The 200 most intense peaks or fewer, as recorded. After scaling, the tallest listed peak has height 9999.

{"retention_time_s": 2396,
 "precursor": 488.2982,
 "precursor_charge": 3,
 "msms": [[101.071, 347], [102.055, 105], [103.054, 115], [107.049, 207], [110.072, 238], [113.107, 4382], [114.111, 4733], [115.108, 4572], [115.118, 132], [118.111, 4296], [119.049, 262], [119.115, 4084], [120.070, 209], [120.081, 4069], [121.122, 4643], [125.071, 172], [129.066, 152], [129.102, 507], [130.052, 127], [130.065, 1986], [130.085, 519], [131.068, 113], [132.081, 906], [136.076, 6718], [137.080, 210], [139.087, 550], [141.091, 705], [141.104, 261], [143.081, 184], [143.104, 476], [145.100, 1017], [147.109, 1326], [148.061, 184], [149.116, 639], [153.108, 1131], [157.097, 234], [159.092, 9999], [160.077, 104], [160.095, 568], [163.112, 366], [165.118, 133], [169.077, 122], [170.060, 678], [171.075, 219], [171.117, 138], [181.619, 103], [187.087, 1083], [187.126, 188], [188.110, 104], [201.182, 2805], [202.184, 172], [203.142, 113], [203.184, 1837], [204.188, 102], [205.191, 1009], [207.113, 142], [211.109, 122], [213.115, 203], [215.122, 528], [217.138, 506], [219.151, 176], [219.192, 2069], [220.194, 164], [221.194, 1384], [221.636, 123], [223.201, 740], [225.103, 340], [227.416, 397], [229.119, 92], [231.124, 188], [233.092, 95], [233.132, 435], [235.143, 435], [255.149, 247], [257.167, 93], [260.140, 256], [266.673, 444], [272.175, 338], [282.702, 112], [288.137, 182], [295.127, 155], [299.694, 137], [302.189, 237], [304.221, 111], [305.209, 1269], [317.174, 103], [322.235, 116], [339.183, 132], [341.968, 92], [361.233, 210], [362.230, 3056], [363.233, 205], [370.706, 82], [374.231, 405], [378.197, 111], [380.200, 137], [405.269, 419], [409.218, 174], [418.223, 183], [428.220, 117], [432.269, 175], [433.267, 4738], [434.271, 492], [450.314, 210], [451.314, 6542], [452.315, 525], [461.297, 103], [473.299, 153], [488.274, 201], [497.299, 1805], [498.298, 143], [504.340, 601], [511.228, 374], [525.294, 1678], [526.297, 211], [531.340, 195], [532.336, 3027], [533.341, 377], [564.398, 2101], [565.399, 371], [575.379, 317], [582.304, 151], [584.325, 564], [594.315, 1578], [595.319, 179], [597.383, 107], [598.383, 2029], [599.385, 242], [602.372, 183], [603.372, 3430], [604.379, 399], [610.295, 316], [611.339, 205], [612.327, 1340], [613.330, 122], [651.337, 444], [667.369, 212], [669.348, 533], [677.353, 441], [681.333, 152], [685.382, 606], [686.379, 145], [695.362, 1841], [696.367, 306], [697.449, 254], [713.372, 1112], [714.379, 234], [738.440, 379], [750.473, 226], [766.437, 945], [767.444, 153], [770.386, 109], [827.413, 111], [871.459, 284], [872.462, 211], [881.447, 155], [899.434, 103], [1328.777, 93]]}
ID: [iTRAQ8plex]-QVAYVFK[iTRAQ8plex], 98%
Calculated monoisotopic mass: 1461.8805 Da; Precursor error: -5.3 ppm; Explained intensity: 46%; Bond coverage: 6 of 6; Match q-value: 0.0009; Order not fixed by the main ion series: none
Peak assignments: 451.31 is y1; 598.38 is y2; 299.69 is y2^2; 697.45 is y3; 433.27 is b1; 532.34 is b2; 603.37 is b3; 766.44 is b4; 405.27 is a1; 504.34 is a2; 575.38 is a3; 738.44 is a4; 101.07 is immonium Q; 136.08 is immonium Y; 305.21 is intact tag; 113.11 is reporter; 114.11 is reporter; 115.11 is reporter; 115.12 is reporter; 118.11 is reporter; 119.12 is reporter; 121.12 is reporter; 137.08 is immonium Y+i; 434.27 is b1+i; 452.32 is y1+i; 533.34 is b2+i; 599.39 is y2+i; 604.38 is b3+i; 767.44 is b4+i

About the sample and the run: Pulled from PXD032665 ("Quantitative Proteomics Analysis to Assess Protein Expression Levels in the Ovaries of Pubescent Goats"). organism=Capra hircus. Experimental condition: strain: Anhui white goat; material: ovary; itraq mix: prepubertal and pubertal ovaries. The digest was prepared with trypsin. The experiment used Q Exactive HF as its mass spectrometer.